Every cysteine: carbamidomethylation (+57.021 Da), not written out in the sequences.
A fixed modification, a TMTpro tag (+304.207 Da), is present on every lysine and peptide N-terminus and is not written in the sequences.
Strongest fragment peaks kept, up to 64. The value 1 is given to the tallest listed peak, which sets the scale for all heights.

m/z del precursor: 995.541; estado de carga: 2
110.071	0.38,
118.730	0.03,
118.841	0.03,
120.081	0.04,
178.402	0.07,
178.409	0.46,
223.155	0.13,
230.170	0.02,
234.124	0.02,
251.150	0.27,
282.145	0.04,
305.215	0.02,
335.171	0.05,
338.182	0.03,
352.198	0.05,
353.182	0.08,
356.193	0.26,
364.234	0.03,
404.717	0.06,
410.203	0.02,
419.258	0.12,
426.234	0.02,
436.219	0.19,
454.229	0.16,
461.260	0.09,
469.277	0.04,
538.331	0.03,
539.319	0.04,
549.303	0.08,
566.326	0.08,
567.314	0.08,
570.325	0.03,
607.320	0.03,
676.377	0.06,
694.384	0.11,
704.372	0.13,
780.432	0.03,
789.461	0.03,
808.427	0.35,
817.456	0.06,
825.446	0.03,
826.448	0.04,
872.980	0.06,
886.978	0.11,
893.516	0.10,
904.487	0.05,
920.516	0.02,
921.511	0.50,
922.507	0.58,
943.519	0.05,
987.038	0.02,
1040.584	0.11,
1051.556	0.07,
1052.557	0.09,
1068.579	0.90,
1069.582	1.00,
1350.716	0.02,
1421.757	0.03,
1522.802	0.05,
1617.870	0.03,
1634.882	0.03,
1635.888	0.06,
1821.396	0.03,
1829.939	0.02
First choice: NFQNIFPPSATLHLS, probability 0.99
Modifications: only the fixed ones
Formula: C86[13C]7H141N21[15N]2O25
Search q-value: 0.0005
Precursor neutral mass: 1989.067 Da
Order not fixed by the main ion series: P8-A10, H13-S15
What each peak is: 356.193 -> y3 +HLS | 469.277 -> y4 +L | 570.325 -> y5 +T | 825.446 -> y8 +PSA | 922.507 -> y9 +P | 419.258 -> b1 +N | 566.326 -> b2 +F | 694.384 -> b3 +Q | 808.427 -> b4 +N | 921.511 -> b5 +I | 1068.579 -> b6 +F | 1634.882 -> b12 | 338.182 -> y3-H2O | 704.372 -> y13-NH3^2 | 549.303 -> b2-NH3 | 676.377 -> b3-H2O | 904.487 -> b5-NH3 | 1051.556 -> b6-NH3 | 1617.870 -> b12-NH3 | 538.331 -> a2 | 780.432 -> a4 | 893.516 -> a5 | 1040.584 -> a6 | 223.155 -> internal-LH-CO | 251.150 -> internal-LH | 282.145 -> internal-PPS | 352.198 -> internal-TLH | 353.182 -> internal-PPSA | 364.234 -> internal-LHL | 454.229 -> internal-PPSAT | 567.314 -> internal-PPSATL | 607.320 -> internal-PSATLH | 110.071 -> immonium H | 120.081 -> immonium F | 305.215 -> whole tag | 1052.557 -> b6-NH3 isotope | 1069.582 -> b6 isotope

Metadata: Source species: Homo sapiens. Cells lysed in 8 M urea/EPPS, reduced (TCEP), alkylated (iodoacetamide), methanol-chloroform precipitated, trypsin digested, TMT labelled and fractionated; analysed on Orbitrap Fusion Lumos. Enzyme used for proteolysis: trypsin. Instrument used: Orbitrap Fusion Lumos. Fragmentation used: HCD.